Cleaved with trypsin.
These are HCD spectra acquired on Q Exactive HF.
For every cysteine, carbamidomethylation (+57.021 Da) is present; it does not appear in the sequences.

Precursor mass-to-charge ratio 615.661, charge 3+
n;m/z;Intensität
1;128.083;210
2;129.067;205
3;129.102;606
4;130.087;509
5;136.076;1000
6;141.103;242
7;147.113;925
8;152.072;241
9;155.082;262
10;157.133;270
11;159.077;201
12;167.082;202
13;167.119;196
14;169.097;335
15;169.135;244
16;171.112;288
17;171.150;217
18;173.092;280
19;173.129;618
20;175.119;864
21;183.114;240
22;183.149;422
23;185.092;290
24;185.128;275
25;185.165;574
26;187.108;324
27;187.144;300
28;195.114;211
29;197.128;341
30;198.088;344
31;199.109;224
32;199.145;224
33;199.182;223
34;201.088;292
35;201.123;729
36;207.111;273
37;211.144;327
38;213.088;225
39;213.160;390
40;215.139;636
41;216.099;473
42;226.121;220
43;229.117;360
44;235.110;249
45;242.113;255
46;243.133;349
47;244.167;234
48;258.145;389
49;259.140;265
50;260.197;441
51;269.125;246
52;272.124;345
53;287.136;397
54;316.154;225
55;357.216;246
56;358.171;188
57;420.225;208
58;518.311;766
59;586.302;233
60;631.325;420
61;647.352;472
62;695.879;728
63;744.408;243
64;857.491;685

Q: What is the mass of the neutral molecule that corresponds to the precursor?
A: Computed: 1843.961 Da. Method: (m/z − 1.00728) × 3.

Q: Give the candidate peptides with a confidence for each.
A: ASGAAPPPAGPNPLEPVFR
Confidence in the match: 99%
Could also be: nothing close

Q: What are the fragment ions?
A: 175.119 y1, 518.311 y4, 647.352 y5, 857.491 y7, 695.879 y13++, 744.408 y14++, 159.077 b2, 216.099 b3, 287.136 b4, 358.171 b5, 198.088 b3-H2O, 269.125 b4-H2O, 631.325 b8-H2O, 259.140 a4, 226.121 int(PAG), 420.225 int(PPPAG)

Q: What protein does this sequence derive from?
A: Thioredoxin domain-containing protein (CELE_Y55F3AR.2, Q9N357, Caenorhabditis elegans), residues 138 to 156.

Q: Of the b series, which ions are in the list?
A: b2, b3, b4 and b5.

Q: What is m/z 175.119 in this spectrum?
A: The ion at m/z 175.119 is y1, corresponding to the last residue (R), charge 1+.